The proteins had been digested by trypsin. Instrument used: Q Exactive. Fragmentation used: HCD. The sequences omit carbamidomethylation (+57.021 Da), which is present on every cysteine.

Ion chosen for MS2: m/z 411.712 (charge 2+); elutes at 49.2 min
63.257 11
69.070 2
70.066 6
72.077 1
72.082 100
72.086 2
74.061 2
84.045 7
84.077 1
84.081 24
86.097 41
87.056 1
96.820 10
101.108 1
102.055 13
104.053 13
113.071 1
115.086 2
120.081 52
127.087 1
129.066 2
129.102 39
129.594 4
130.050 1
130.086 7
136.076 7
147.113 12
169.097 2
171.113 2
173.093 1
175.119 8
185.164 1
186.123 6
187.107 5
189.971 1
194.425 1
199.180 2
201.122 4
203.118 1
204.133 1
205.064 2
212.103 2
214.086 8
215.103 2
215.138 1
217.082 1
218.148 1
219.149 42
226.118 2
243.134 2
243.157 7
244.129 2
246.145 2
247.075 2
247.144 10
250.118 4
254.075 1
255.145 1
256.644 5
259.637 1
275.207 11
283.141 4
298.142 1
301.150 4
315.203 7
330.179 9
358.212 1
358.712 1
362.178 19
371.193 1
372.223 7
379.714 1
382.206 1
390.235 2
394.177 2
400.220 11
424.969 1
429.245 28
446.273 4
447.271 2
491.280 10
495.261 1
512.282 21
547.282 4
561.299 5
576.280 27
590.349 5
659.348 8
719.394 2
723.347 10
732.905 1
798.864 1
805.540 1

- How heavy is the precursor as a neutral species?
  821.409 Da; that is (m/z − 1.00728) times 2.

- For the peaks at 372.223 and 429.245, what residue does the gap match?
  The residue matching the gap of 57.022 is glycine (G), residue mass 57.021.

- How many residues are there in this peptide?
  Its length is 8 residues.

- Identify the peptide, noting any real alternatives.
  1) VFM(+15.99)GGPAK	almost certain, 99%

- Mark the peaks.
  y1 (147.113); y2 (218.148); y3 (315.203); y4 (372.223); y5 (429.245); y6 (576.280); y7 (723.347); y7²⁺ (362.178); b2 (247.144); b3 (394.177); y1-H2O (129.102); y1-NH3 (130.086); y2-NH3 (201.122); y6-CH4SO (512.282); y7-CH4SO (659.348); y7-CH4SO²⁺ (330.179); a2 (219.149); precursor-CH4SO²⁺ (379.714); internal PA (169.097); internal M(+15.99)G (205.064); internal GGP (212.103); internal GPA (226.118); internal GGPA (283.141); imm P (70.066); imm V (72.082); imm K-NH3 (84.081); imm K (101.108); imm M (104.053); imm F (120.081)

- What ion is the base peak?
  The peak at m/z 72.082 is imm V: the immonium ion of valine.

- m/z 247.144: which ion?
  For m/z 247.144, the assignment is b2: the first 2 residues (VF), charge 1+.